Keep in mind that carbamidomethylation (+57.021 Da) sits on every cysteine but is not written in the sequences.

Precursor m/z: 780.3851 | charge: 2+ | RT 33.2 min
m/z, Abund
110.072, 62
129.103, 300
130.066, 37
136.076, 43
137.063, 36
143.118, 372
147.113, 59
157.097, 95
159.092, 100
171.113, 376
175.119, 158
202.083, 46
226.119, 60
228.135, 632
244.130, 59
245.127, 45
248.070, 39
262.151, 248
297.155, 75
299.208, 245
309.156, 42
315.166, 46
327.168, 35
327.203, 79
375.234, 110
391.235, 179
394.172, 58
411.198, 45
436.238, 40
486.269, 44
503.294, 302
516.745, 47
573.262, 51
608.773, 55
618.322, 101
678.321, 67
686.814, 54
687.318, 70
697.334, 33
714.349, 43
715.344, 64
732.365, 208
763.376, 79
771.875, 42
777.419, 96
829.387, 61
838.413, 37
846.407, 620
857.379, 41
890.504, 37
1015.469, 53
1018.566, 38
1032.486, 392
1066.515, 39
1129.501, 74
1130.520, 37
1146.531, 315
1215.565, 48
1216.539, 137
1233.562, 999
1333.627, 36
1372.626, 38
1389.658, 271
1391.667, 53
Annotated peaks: 129.103 (internal VG-CO), 143.118 (a2), 157.097 (internal VG), 159.092 (imm W), 171.113 (b2), 175.119 (y1), 202.083 (internal SN), 226.119 (internal GVS-H2O), 228.135 (b3), 244.130 (internal GVS), 245.127 (y2-NH3), 262.151 (y2), 299.208 (a4), 327.203 (b4), 375.234 (y3), 486.269 (y4-NH3), 503.294 (y4), 516.745 (y8^2+), 608.773 (y10-NH3^2+), 618.322 (y5), 686.814 (y12-NH3^2+), 687.318 (y12-NH3^2+ 13C), 697.334 (b7-NH3), 715.344 (y6-NH3), 732.365 (y6), 771.875 (prec-NH3^2+), 829.387 (y7-NH3), 846.407 (y7), 1015.469 (y8-NH3), 1032.486 (y8), 1129.501 (y9-NH3), 1146.531 (y9), 1216.539 (y10-NH3), 1233.562 (y10), 1372.626 (y12-NH3), 1389.658 (y12)
Best hit: AVGVSNWNNDQISR (99%)
Backbone bonds with an ion: 12 of 13; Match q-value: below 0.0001; Measured neutral mass: 1558.756 Da; Stretches of unproven order: A1-V2

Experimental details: The proteins were cleaved with trypsin. Peptide fragmentation: HCD.